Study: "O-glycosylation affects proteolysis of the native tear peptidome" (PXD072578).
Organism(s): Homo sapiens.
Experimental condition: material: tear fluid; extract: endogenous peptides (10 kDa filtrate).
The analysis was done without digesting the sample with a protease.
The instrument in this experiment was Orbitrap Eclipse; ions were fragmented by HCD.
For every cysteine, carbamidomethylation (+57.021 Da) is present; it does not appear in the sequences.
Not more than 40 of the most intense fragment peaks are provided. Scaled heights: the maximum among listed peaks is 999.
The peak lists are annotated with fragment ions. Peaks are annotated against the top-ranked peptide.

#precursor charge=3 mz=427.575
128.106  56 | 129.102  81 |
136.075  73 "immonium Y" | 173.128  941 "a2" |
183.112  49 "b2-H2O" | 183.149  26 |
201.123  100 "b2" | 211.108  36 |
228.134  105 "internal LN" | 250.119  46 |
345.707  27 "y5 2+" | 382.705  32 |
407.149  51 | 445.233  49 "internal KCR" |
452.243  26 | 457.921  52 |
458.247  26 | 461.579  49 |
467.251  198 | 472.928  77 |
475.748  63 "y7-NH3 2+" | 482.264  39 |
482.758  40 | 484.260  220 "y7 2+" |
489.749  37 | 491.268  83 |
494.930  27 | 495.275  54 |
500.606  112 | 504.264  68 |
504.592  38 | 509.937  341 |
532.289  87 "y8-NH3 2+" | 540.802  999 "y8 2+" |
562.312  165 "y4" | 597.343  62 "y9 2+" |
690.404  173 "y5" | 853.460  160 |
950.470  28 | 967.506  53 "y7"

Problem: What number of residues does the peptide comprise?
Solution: 10 residues in total.

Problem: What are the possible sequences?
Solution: SILNYKCRKV [99%]

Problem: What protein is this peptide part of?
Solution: Cystatin-D (CST5, P28325), residues 133 to 142.

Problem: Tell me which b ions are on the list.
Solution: b2.